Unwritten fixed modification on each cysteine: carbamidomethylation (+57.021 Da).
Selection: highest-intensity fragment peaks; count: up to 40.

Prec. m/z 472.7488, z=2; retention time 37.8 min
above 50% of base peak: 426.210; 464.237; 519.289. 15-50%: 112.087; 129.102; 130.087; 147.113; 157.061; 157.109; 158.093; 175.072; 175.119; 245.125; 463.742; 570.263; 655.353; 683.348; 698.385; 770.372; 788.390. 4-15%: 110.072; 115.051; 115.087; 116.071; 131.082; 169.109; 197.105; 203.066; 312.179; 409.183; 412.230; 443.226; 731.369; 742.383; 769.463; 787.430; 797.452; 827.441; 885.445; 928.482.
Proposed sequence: RGPDGSISR
Assignment confidence: confident, 99%
Modified residues: none; Mass error: -0.5 ppm; Matched intensity: 64%; Bonds covered: 6 of 8; Protein match: Mucin-6 (MUC6, Q6W4X9); Residues: 88-96; Measured neutral mass: 943.483 Da
Fragment ions: y(1) = 175.12, y(5) = 519.29, y(7) = 731.37, y(8) = 788.39, b(4) = 426.21, b(6) = 570.26, b(7) = 683.35, b(8) = 770.37, y(1)-H2O = 157.11, y(1)-NH3 = 158.09, y(2)-NH3 = 245.13, b(2)-NH3 = 197.11, b(4)-NH3 = 409.18, a(7) = 655.35, a(8) = 742.38, parent-H2O^2 = 463.74, parent-NH3^2 = 464.24, immonium R-NH3 = 112.09

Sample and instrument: The origin of the sample is Homo sapiens. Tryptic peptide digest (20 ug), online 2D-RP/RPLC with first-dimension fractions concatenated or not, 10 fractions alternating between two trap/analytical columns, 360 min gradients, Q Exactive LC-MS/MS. Conditions of this sample: fraction: 03. Digest: trypsin. Peptide fragmentation: HCD.